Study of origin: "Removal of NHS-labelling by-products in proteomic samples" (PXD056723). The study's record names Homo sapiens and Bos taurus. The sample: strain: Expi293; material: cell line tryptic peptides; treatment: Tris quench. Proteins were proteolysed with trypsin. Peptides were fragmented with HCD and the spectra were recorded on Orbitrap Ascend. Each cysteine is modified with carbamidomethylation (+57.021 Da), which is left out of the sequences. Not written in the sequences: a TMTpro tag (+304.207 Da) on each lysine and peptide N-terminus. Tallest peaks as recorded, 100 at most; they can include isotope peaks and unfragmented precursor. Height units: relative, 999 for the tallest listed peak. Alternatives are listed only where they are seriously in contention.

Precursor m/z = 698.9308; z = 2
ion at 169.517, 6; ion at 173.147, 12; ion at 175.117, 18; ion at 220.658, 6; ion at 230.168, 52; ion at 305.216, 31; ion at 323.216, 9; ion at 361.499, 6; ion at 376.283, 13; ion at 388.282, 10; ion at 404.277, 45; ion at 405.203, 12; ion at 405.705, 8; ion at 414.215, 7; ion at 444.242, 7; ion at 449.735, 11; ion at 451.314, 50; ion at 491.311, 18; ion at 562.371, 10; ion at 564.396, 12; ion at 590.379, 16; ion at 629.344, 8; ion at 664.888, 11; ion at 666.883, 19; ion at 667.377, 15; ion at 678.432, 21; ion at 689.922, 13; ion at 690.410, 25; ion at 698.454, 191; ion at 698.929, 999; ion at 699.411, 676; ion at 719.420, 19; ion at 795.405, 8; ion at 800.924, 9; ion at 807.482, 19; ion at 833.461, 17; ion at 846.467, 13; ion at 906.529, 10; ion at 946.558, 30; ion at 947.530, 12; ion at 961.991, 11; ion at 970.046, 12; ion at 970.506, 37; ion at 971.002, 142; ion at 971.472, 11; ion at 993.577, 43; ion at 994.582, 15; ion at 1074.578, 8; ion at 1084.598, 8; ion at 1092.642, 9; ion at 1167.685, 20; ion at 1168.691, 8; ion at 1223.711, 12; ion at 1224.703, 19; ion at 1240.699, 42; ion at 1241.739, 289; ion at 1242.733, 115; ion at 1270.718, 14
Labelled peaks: y1 451.314, y2 564.396, y3 678.432, y4 807.482, y6 993.577, b1 404.277, b2 491.311, b3 590.379, b4 719.420, b5 833.461, b6 946.558, a1 376.283, prec-H2O++ 689.922, prec-NH3++ 690.410, prec++ 698.929, y6 isotope 994.582
Best candidate: VSVENIK (confidence 0.99)
Modified residues: only the fixed ones
Mass error: -8.0 ppm
Share of listed intensity explained: 41%
Bonds covered: 6 of 6
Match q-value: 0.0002
Observed mass: 1395.847 Da